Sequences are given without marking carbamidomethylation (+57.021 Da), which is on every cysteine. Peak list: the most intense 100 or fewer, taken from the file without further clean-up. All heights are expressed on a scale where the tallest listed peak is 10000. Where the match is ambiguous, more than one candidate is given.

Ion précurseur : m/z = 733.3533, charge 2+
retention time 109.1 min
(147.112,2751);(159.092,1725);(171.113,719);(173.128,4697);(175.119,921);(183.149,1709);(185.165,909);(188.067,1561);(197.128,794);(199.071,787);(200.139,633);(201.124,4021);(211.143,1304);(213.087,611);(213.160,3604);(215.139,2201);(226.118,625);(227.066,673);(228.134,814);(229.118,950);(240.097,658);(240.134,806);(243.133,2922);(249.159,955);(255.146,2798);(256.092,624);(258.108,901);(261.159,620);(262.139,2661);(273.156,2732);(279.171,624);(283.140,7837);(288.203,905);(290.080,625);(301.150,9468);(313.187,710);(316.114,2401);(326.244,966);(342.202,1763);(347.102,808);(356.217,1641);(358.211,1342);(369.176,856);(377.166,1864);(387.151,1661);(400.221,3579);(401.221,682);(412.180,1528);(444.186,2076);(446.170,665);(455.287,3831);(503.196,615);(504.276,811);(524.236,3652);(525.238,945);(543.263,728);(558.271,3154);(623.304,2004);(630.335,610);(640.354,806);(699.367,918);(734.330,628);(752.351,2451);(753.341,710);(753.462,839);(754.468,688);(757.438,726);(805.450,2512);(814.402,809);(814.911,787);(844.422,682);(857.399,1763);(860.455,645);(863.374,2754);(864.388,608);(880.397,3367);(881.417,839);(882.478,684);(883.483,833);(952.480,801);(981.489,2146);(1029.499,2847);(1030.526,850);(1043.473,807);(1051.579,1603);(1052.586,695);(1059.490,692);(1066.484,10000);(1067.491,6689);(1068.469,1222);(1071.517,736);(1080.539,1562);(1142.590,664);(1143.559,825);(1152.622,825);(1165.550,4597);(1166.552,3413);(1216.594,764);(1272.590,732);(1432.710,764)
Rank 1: (carb)-GSIVWQEVFDDK
ID confidence: very high, 99%
Modifications: carbamylation on the N-terminus; Formula: C66H96N16O22; Calculated mass: 1464.6885 Da; Precursor error: +2.4 ppm; Matched intensity: 45%; Protein: Beta-hexosaminidase subunit beta (HEXB, P07686); Species: Homo sapiens; Order taken from the database: G1-S2
Assigned peaks: [(147.112, "y1"), (262.139, "y2"), (377.166, "y3"), (524.236, "y4"), (623.304, "y5"), (752.351, "y6"), (880.397, "y7"), (1066.484, "y8"), (1165.550, "y9"), (188.067, "b2"), (301.150, "b3"), (400.221, "b4"), (863.374, "y7-17"), (283.140, "b3-18"), (1071.517, "b9-18"), (273.156, "a3"), (444.186, "WQE internal"), (159.092, "imm W"), (401.221, "b4 13C"), (525.238, "y4 13C"), (1067.491, "y8 13C"), (1166.552, "y9 13C")]

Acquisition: The material is from Homo sapiens. Sample conditions: strain: NB4; material: cells; medium: RPMI-1640; method: label-free nanoLC-MS/MS, Q Exactive, Top10 HCD. For digestion, trypsin was used. The fragmentation method was HCD.